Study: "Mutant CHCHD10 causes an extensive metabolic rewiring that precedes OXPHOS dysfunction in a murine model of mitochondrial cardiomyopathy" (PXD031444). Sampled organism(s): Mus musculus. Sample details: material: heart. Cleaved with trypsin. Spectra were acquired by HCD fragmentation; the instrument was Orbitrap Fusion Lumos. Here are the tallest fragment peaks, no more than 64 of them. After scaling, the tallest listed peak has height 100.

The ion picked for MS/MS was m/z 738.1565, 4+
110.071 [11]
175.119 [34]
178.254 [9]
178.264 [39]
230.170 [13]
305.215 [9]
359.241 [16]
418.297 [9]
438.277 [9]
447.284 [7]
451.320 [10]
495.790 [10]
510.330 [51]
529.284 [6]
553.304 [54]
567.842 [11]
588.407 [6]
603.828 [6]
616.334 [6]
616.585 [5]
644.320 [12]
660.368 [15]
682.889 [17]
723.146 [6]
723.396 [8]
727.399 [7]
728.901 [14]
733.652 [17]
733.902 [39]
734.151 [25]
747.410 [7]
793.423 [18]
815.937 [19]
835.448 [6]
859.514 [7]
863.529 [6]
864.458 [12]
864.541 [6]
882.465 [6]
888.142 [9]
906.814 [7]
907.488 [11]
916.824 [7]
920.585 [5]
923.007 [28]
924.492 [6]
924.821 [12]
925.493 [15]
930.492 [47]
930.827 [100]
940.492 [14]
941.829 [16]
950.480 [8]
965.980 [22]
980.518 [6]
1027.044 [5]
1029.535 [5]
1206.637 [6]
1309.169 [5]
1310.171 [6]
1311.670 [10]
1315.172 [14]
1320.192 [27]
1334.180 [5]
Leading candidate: [TMTpro]-LGLMRDDTLHETEDVK[TMTpro]EAIR
Confidence: secure
Formula: C114[13C]14H215N31[15N]4O41S
Precursor mass error: +2.8 ppm
Cleavages seen: 15 of 19
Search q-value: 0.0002
Protein: Cytochrome b-c1 complex subunit 7 (Uqcrb, Q9D855)
Protein's organism: Mus musculus
Order not fixed by the main ion series: G2-L3, M4-R5, T12-E13, K16-E17
Assignments:
110.071 → Imm-H
175.119 → y1
305.215 → intact tag
359.241 → y3
418.297 → b1
438.277 → b5^2
495.790 → b6^2
510.330 → y6^2
529.284 → b11^3
553.304 → b7^2
567.842 → y7^2
588.407 → b3
603.828 → b8^2
644.320 → b14^3
660.368 → b9^2
682.889 → y9^2
728.901 → b10^2
733.652 → precursor-18^4
733.902 → precursor-17^4
734.151 → precursor-17^4+i
747.410 → y10^2
793.423 → b11^2
815.937 → y11^2
864.458 → b17^3
888.142 → b18^3
920.585 → y5
923.007 → y13^2
965.980 → b14^2
980.518 → y14^2
1206.637 → b8